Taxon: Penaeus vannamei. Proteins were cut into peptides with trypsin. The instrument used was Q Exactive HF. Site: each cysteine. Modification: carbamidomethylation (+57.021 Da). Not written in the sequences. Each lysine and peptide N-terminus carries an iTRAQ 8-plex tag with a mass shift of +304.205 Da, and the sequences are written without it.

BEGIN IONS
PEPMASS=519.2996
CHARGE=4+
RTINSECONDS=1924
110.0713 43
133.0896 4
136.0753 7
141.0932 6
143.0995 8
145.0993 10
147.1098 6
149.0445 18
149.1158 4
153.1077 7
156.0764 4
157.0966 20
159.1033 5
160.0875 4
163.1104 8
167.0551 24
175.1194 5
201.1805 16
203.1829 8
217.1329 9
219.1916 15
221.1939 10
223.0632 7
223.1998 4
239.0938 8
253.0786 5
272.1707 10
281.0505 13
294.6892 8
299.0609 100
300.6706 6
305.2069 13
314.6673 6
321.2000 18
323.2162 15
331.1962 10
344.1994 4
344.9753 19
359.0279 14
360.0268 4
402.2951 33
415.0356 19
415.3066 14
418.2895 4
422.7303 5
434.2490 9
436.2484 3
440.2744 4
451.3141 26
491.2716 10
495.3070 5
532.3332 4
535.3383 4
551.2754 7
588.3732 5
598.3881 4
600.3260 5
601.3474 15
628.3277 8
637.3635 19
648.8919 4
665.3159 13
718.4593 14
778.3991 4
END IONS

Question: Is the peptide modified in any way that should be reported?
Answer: No modifications to list.

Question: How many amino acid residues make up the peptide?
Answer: 9 residues in total.

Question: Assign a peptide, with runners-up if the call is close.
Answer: MDNIFKEHK (prob. 99%)

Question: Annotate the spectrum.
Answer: 451.3141 is y1+; 588.3732 is y2+; 294.6892 is y2++; 648.8919 is y5++; 436.2484 is b1+; 551.2754 is b2+; 665.3159 is b3+; 778.3991 is b4+; 110.0713 is Imm-H; 305.2069 is cleaved tag

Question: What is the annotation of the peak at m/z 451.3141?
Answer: The ion y1+ gives the peak at m/z 451.3141; it corresponds to the last residue (K), charge 1+.

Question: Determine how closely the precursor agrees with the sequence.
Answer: Taking 519.3025 as the calculated m/z, the error equals -5.6 ppm.

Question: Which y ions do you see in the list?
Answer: y1, y2 and y5.

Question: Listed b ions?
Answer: b1, b2, b3 and b4.